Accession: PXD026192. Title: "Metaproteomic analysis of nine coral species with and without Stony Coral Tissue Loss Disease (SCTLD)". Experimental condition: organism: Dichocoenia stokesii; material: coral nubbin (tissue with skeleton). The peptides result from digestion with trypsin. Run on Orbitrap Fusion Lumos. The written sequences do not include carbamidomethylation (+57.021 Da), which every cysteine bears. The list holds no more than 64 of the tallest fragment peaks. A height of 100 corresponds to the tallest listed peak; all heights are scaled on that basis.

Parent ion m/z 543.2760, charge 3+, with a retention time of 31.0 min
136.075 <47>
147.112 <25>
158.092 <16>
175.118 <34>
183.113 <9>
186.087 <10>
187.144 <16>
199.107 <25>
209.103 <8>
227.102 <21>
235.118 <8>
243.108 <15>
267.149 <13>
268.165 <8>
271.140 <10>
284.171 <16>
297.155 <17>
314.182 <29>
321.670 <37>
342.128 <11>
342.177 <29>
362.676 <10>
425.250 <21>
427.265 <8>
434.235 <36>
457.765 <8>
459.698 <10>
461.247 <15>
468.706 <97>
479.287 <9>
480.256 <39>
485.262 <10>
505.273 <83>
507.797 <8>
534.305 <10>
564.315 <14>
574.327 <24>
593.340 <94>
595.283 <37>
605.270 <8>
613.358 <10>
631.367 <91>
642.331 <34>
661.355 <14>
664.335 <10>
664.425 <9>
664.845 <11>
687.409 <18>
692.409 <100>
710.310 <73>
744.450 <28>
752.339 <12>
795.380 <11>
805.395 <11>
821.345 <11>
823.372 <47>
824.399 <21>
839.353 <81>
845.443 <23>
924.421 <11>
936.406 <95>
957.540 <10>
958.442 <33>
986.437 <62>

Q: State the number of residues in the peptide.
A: It contains 15 residues.

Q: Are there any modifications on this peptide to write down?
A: Negative.

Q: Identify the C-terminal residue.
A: Arginine, R.

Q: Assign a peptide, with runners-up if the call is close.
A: KPQAPAVPEDDGFTR, 99%

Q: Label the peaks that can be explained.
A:
158.09  y1-NH3
175.12  y1
199.11  internal-PE-CO
227.10  internal-PE
268.17  internal-PAV
297.16  internal-PQA
342.13  internal-PED
425.25  b4
459.70  y8-H2O²⁺
468.71  y8²⁺
480.26  y4
505.27  b5-NH3
564.32  internal-PQAPAV
593.34  b6
595.28  y5
692.41  b7
710.31  y6
821.35  y7-H2O
839.35  y7
936.41  y8
Probably mixed in: ADRDFFAYHASTAR (3+, m/z 543.26): y4 434.24, b5 605.27, y6 642.33, b6 752.34, y7 805.40, b7 823.37, b8 986.44